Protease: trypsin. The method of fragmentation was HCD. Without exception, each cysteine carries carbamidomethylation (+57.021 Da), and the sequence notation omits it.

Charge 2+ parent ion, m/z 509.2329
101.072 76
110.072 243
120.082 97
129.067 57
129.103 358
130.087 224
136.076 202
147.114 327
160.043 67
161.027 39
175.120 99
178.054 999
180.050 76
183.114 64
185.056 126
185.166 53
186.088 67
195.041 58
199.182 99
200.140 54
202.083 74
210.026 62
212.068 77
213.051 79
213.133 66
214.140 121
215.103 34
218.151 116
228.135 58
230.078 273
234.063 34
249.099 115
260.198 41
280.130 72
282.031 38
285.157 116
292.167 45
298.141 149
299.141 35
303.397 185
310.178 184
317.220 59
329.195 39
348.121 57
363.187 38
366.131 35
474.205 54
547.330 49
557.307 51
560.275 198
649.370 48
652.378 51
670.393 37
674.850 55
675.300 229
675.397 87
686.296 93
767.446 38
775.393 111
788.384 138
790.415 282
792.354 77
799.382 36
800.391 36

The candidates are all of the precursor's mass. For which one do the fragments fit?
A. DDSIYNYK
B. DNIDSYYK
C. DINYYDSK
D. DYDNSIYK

B
Matched b and y ion counts: 2 for A, 6 for B, 2 for C and 2 for D.

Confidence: very high, 99%
Ions assigned: 129.103: y1-H2O | 130.087: y1-NH3 | 136.076: immonium Y | 147.114: y1 | 202.083: a2 | 212.068: b2-H2O | 213.051: b2-NH3 | 230.078: b2 | 292.167: y2-H2O | 310.178: y2 | 348.121: int DSY-H2O | 366.131: int DSY | 560.275: y4 | 675.300: y5 | 788.384: y6